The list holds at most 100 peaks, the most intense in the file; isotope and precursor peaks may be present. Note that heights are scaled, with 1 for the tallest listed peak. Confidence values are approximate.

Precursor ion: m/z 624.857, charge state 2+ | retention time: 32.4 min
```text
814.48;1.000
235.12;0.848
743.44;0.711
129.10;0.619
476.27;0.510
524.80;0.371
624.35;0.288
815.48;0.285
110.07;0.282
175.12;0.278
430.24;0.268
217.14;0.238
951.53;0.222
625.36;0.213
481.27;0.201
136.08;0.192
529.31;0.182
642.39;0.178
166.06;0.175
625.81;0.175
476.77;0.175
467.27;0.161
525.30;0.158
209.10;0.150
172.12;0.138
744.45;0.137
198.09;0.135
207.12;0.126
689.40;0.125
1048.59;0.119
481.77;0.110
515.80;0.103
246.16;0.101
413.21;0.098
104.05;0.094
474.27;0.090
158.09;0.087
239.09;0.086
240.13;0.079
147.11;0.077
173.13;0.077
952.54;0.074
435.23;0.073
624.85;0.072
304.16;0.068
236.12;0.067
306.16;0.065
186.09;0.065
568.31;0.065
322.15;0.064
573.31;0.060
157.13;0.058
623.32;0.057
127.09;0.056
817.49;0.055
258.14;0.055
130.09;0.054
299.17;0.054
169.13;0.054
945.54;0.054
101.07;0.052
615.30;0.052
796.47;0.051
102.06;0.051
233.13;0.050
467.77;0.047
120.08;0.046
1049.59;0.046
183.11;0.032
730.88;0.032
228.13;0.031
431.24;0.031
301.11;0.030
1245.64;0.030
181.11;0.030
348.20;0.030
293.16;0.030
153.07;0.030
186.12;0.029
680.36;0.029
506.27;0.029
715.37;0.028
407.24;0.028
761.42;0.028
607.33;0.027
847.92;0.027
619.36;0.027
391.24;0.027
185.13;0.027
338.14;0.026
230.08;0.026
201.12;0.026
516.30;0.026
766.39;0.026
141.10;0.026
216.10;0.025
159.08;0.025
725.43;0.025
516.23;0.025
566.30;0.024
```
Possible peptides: {"ISPHATLVPSAR": "firm, 99%"}
Explained intensity: 62%; Backbone bonds with an ion: 10 of 11; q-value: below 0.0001; Protein: Dihydropyrimidine dehydrogenase [NADP(+)] (DPMN_064055, A0A9D4CCY5); Order not shown by the fragments: P9-S10
Fragment matches: 814.48 [y8], 235.12 [int PH], 743.44 [y7], 476.27 [y9^2], 524.80 [y10^2], 815.48 [y8 iso1], 110.07 [H immonium], 175.12 [y1], 430.24 [y4], 951.53 [y9], 529.31 [y5], 642.39 [y6], 476.77 [y9^2 iso1], 467.27 [y9-H2O^2], 525.30 [y10^2 iso1], 209.10 [int HA], 744.45 [y7 iso1], 207.12 [int PH-CO], 1048.59 [y10], 515.80 [y10-H2O^2], 246.16 [y2], 413.21 [y4-NH3], 158.09 [y1-NH3], 173.13 [a2], 952.54 [y9 iso1], 435.23 [b4], 304.16 [b6^2], 236.12 [int PH iso1], 306.16 [int PHA], 568.31 [y11^2], 322.15 [int SPH], 796.47 [y8-H2O], 467.77 [y9-H2O^2 iso1], 1049.59 [y10 iso1], 183.11 [b2-H2O], 431.24 [y4 iso1], 181.11 [int HA-CO], 506.27 [b5], 407.24 [a4], 619.36 [int PHATLV], 201.12 [b2], 159.08 [int SA], 725.43 [y7-H2O]

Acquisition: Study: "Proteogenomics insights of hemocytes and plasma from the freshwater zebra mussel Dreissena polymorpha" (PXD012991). organism=Dreissena polymorpha. Proteins were cut into peptides with trypsin. The instrument in this experiment was Q Exactive.